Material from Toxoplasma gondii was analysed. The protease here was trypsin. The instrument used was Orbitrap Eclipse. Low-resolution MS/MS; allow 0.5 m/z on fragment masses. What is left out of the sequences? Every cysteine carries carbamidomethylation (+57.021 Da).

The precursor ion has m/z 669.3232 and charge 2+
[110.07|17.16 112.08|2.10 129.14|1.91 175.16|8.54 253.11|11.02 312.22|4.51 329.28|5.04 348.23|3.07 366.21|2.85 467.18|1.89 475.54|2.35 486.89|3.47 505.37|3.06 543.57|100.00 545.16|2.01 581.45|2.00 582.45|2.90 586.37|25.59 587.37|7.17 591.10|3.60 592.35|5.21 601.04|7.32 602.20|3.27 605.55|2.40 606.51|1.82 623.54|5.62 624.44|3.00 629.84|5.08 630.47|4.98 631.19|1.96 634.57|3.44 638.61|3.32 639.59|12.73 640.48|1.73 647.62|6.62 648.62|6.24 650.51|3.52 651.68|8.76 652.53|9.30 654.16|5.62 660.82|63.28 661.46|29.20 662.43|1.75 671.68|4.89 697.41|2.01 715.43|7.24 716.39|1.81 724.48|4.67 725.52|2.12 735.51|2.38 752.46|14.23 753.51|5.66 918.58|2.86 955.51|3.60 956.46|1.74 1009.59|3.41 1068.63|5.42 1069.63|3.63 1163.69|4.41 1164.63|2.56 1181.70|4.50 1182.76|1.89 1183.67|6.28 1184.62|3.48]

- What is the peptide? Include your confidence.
  - HDLTREPCPGR, 99%

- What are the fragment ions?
  y1 175.16
b2 253.11
y3 329.28
b3-H2O 348.23
b3 366.21
y8++ 486.89
y9++ 543.57
y5 586.37
y5 13C 587.37
y10++ 601.04
b5 623.54
b5 13C 624.44
y6-H2O 697.41
y6 715.43
y6 13C 716.39
a6 724.48
b6-NH3 735.51
b6 752.46
b6 13C 753.51
y8-NH3 955.51
y8-NH3 13C 956.46
b8 1009.59
y9-NH3 1068.63
y9-NH3 13C 1069.63
b10 1163.69
b10 13C 1164.63
y10-NH3 1183.67
y10-NH3 13C 1184.62

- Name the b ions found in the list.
  b2, b3, b5, b6, b8 and b10.

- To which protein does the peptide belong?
  Mitochondrial inner membrane translocase subunit TIM17, putative (TGME49_312220, S8EUJ4), residues 5 to 15.

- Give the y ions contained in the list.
  y1, y3, y5, y6, y8, y9 and y10.